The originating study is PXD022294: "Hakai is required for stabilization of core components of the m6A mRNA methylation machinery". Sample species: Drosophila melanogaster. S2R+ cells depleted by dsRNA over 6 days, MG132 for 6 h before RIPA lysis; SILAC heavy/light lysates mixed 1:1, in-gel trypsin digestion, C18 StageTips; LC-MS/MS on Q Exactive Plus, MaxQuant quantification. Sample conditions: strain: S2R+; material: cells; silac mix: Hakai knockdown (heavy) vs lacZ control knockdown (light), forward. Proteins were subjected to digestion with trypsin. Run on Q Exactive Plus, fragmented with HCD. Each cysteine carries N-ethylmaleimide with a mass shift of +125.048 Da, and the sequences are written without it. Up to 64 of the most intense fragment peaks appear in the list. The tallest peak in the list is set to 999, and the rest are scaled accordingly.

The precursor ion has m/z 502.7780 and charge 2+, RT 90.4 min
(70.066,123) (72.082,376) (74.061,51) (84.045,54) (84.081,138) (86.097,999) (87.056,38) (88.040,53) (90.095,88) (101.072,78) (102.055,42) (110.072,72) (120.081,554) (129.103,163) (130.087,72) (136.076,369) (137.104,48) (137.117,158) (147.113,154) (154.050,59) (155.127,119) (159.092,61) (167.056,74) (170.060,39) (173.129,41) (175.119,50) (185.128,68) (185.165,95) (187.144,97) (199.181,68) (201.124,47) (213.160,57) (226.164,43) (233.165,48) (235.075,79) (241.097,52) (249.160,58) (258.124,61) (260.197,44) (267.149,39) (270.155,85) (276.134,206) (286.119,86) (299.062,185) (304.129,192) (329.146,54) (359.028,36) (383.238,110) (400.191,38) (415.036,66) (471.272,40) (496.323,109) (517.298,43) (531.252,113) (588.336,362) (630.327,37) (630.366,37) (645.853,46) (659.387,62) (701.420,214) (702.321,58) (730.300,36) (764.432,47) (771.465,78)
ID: [+42.0106]-NFIAEQIK
Probability correct: 0.75
Also possible: something else (0.25)
Measured neutral mass: 1003.541 Da
Fragment matches: 84.045 is imm. E-H2O, 84.081 is imm. K-NH3, 86.097 is imm. L/I, 87.056 is imm. N, 101.072 is imm. Q, 102.055 is imm. E, 120.081 is imm. F, 129.103 is y1-H2O, 130.087 is y1-NH3, 147.113 is y1, 185.128 is int(IA), 260.197 is y2, 276.134 is a2, 286.119 is b2-H2O, 304.129 is b2, 329.146 is int(AEQ), 400.191 is b3-NH3, 517.298 is y4, 588.336 is y5, 701.420 is y6